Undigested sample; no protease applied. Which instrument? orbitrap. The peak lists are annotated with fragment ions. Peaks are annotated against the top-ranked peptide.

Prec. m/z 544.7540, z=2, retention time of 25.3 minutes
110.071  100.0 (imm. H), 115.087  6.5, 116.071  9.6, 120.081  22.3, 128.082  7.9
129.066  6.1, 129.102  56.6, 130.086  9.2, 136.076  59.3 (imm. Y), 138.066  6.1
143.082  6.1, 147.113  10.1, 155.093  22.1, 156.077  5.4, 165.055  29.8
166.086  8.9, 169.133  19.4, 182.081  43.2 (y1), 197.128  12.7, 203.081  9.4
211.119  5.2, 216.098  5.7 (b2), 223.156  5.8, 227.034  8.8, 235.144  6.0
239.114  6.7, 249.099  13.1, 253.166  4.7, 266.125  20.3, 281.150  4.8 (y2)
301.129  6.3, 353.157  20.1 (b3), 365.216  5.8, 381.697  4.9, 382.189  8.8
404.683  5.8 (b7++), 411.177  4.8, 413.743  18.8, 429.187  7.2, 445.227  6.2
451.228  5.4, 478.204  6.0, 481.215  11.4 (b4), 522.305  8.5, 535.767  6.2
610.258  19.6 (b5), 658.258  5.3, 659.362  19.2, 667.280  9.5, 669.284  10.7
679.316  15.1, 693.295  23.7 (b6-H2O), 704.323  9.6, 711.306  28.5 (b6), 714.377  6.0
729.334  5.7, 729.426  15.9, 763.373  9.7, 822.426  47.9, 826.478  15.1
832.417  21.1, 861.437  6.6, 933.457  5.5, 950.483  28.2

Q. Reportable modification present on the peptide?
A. None.

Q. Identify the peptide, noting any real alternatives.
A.
* SQHQETPVY	firm, 99%

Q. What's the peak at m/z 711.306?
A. The peak at m/z 711.306 comes from b6, that is, the first 6 residues (SQHQET), charge 1+.

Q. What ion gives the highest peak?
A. At m/z 110.071 the ion is imm. H, which denotes the immonium ion of histidine.

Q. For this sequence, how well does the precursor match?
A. Calculated m/z 544.7540 implies an error of 0.0 ppm.

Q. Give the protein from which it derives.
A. Ectonucleoside triphosphate diphosphohydrolase 1 (ENTPD1, P49961), residues 119 to 127.